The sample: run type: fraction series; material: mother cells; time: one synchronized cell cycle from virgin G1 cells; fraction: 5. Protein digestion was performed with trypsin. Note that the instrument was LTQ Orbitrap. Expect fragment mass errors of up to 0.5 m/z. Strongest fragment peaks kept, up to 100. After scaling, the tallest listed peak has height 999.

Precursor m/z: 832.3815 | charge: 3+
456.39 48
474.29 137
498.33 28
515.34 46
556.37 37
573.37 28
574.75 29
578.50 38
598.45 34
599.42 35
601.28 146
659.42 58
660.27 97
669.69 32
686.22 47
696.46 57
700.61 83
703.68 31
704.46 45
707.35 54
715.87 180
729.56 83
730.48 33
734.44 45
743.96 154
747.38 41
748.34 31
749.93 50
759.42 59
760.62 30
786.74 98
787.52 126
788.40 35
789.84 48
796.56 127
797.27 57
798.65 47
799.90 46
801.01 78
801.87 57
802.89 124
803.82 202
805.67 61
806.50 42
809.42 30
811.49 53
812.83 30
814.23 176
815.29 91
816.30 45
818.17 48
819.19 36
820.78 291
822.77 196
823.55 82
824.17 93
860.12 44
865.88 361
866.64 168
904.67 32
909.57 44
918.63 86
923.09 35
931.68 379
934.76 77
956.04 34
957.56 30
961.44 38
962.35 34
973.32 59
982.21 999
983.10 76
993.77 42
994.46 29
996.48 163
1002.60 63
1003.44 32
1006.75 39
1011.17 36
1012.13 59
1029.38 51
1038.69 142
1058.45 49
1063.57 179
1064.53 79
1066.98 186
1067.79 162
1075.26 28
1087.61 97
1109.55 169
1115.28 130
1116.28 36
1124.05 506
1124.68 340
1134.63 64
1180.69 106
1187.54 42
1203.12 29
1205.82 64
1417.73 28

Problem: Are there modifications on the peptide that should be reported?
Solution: No reportable modification.

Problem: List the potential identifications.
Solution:
1. TFNGLTMSADNDHSSSAVSVPTEK, 0.99

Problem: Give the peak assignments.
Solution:
474.29 → y(4)
573.37 → y(5)
660.27 → y(6)
759.42 → y(7)
729.56 → y(14)^2
786.74 → y(15)^2
822.77 → y(16)^2
865.88 → y(17)^2
931.68 → y(18)^2
982.21 → y(19)^2
1038.69 → y(20)^2
1066.98 → y(21)^2
1124.05 → y(22)^2
918.63 → b(18)^2
747.38 → b(7)-18
760.62 → y(7) isotope

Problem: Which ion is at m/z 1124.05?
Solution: m/z 1124.05 is y(22)^2: the last 22 residues (NGLTMSADNDHSSSAVSVPTEK), charge 2+.